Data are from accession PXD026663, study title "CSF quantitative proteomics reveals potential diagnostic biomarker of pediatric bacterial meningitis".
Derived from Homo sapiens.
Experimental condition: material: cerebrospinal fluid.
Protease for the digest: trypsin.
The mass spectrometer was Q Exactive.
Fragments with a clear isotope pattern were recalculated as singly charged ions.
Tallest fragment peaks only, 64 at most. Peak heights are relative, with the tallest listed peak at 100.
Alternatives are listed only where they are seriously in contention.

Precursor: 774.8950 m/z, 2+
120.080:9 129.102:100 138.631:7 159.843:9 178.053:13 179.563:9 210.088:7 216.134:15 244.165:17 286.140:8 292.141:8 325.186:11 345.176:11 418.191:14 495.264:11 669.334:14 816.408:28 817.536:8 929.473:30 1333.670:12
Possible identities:
1. SKEFQLFSSPH[+57.0215]GK, 0.70
2. something unlisted, 0.30
Matched peaks: 495.264 [y4], 669.334 [y6], 816.408 [y7], 929.473 [y8], 1333.670 [y11], 216.134 [b2], 345.176 [b3], 129.102 [y1-H2O], 120.080 [F immonium]